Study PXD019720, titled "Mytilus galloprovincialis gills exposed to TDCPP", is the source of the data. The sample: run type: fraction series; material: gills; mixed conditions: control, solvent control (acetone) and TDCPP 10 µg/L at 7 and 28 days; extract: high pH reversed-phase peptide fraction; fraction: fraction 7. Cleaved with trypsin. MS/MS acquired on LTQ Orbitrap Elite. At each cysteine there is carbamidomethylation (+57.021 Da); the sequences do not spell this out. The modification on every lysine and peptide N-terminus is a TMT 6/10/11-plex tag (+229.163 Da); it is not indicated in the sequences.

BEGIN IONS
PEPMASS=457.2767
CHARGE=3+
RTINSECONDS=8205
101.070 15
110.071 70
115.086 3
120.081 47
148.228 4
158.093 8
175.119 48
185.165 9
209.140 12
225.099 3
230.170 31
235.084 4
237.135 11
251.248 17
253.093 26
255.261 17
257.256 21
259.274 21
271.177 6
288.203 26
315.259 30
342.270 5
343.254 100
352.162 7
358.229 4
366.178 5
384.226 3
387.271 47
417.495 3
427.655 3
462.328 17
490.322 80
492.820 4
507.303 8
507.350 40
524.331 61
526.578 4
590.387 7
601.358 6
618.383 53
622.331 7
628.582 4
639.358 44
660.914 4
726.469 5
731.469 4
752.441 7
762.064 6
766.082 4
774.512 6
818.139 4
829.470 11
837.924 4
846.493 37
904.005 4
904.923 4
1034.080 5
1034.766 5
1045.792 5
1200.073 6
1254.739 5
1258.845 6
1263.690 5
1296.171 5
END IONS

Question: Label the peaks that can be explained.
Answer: 175.119 (y1) | 288.203 (y2) | 387.271 (y3) | 524.331 (y4) | 639.358 (y5) | 752.441 (y6) | 343.254 (b1) | 490.322 (b2) | 618.383 (b3) | 731.469 (b4) | 846.493 (b5) | 158.093 (y1-NH3) | 271.177 (y2-NH3) | 507.303 (y4-NH3) | 622.331 (y5-NH3) | 601.358 (b3-NH3) | 829.470 (b5-NH3) | 315.259 (a1) | 462.328 (a2) | 590.387 (a3) | 209.140 (int. HV-CO) | 225.099 (int. DH-CO) | 237.135 (int. HV) | 253.093 (int. DH) | 352.162 (int. DHV) | 366.178 (int. LDH) | 101.070 (immonium Q) | 110.071 (immonium H) | 120.081 (immonium F) | 230.170 (whole tag)

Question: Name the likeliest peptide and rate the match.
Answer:
1. LFQLDHVLR [0.99]

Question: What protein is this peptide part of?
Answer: Macro domain-containing protein (MGAL_10B046883, A0A8B6GR91), residues 60 to 68.

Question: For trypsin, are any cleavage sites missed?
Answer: There are none.

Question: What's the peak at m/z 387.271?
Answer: The ion y3 accounts for m/z 387.271: the last 3 residues (VLR), charge 1+.

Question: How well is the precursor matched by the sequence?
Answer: Calculation gives m/z 457.2766, hence an error of +0.2 ppm.